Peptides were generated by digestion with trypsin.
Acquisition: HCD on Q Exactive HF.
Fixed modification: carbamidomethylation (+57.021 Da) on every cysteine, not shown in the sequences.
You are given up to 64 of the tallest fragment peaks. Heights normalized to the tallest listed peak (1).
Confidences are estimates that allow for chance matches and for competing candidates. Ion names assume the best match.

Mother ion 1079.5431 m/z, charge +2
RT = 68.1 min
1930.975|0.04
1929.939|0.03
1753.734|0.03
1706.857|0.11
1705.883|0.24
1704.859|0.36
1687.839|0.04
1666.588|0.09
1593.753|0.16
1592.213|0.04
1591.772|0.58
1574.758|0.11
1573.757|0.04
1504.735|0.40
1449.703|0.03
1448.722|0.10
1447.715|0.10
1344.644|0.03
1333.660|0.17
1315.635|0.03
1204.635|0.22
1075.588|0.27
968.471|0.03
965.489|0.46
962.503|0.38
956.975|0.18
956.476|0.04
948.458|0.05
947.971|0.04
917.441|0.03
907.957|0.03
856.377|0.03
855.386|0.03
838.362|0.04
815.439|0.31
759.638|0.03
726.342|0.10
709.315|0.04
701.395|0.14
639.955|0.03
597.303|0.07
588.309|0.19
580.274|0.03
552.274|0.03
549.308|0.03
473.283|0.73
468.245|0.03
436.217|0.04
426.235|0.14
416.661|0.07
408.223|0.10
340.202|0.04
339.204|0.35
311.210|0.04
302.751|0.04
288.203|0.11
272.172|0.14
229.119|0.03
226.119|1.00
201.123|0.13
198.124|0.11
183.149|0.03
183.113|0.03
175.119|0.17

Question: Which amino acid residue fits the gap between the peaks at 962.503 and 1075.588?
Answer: Delta = 113.085; match: leucine or isoleucine (L/I) (residue mass 113.084).

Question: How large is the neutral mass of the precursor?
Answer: In daltons, 2157.072, from (m/z − 1.00728) × 2.

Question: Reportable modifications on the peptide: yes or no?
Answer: No, none to report.

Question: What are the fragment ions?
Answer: 175.119 -> y1; 288.203 -> y2; 473.283 -> y4; 588.309 -> y5; 701.395 -> y6; 815.439 -> y7; 962.503 -> y8; 1075.588 -> y9; 1204.635 -> y10; 1333.660 -> y11; 1447.715 -> y12; 1504.735 -> y13; 1591.772 -> y14; 1704.859 -> y15; 965.489 -> y17++; 229.119 -> b2; 1573.757 -> y14-H2O; 1574.758 -> y14-NH3; 1687.839 -> y15-NH3; 907.957 -> y16-H2O++; 956.476 -> y17-H2O++; 956.975 -> y17-NH3++; 436.217 -> b4-H2O; 549.308 -> b5-H2O; 201.123 -> a2; 198.124 -> internal PQ-CO; 226.119 -> internal PQ; 339.204 -> internal PQL; 426.235 -> internal PQLS; 597.303 -> internal PQLSGN; 1448.722 -> y12 iso1

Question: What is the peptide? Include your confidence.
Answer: EVPQLSGNEELFNLDGQIR (prob. 99%)

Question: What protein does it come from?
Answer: Lipid droplet-associated hydrolase (sturkopf, Q9W0H3), residues 79 to 97.

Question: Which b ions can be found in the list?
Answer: b2.

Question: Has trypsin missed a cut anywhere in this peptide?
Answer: None present.

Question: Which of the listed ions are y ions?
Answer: y1, y2, y4, y5, y6, y7, y8, y9, y10, y11, y12, y13, y14, y15 and y17.